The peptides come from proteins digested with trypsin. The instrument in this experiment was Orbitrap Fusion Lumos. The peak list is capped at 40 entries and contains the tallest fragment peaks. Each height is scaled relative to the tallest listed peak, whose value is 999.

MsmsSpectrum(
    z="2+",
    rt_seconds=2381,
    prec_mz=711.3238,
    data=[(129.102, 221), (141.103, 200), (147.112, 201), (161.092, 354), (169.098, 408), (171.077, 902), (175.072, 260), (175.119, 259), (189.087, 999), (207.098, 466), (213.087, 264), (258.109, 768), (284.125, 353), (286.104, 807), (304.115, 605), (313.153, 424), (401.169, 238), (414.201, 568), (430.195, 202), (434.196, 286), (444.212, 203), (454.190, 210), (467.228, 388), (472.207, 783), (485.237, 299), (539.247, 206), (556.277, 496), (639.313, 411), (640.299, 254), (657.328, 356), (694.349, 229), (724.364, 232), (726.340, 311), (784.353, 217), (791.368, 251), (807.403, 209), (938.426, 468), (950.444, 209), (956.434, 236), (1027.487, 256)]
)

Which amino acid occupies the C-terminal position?
That is threonine (T).

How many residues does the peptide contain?
A total of 15 residues.

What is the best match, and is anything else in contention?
{"TSDPAPTNTAATSST": 0.99}

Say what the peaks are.
y(2) 207.098, y(10) 950.444, b(2) 189.087, b(3) 304.115, b(4) 401.169, b(5) 472.207, b(8) 784.353, b(10) 956.434, b(2)-H2O 171.077, b(3)-H2O 286.104, b(5)-H2O 454.190, b(10)-H2O 938.426, a(2) 161.092, a(5) 444.212, PA-CO internal 141.103, PA internal 169.098, SS internal 175.072, DP internal 213.087, DPA internal 284.125, PTN internal 313.153, PTNT internal 414.201, PTNTA internal 485.237, PTNTAA internal 556.277